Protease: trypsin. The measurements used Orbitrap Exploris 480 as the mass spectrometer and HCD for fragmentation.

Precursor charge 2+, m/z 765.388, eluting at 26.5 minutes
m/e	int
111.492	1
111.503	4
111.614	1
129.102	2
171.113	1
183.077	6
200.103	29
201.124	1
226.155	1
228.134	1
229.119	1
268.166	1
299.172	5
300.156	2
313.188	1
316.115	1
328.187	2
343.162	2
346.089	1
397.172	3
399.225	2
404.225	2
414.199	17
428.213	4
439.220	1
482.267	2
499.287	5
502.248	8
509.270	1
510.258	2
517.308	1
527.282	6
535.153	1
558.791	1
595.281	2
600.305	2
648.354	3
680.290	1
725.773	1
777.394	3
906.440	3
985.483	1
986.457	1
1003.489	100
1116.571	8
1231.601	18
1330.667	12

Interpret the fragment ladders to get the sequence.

From precursor m/z 765.388 and charge 2+, the neutral mass comes to 1528.761 Da.

We read the y series from the C-terminus, starting from water plus a proton (19.018):
y ion 404.225: +385.207 = residues left unassigned
y ion 517.308: +113.083 = L/I
y ion 648.354: +131.046 = M
y ion 777.394: +129.040 = E
y ion 906.440: +129.046 = E
y ion 1003.489: +97.049 = P
y ion 1116.571: +113.082 = L/I
y ion 1231.601: +115.030 = D
y ion 1330.667: +99.066 = V
Remainder from the last y ion to MH+: 199.10 = possibly A + Q (order not shown)

b ladder from the N-terminus, baseline proton = 1.007:
b2 200.103: +199.096 = possibly A + Q (order not shown)
b3 299.172: +99.069 = V
b4 414.199: +115.027 = D
b5 527.282: +113.083 = L/I

From these steps alone: <199.096>VDLPEEML<385.207>. L stands for leucine or isoleucine, which have the same mass.

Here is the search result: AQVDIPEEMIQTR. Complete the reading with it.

The gap of 199.096 is AQ, calculated 199.096.
The gap of 385.207 is QTR, calculated 385.207.
Calculated mass 1528.756 Da; observed 1528.761 Da.

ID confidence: near certain
Ion assignments: b2-NH3 = 183.08 | b2 = 200.10 | internal DI-CO = 201.12 | internal QV = 228.13 | internal DI = 229.12 | b3 = 299.17 | internal VDI = 328.19 | internal QVD = 343.16 | b4-NH3 = 397.17 | y3 = 404.23 | b4 = 414.20 | a5 = 499.29 | y8^2 = 502.25 | b5-H2O = 509.27 | b5-NH3 = 510.26 | y4 = 517.31 | b5 = 527.28 | y9^2 = 558.79 | y5 = 648.35 | y6 = 777.39 | y7 = 906.44 | y8-H2O = 985.48 | y8-NH3 = 986.46 | y8 = 1003.49 | y9 = 1116.57 | y10 = 1231.60 | y11 = 1330.67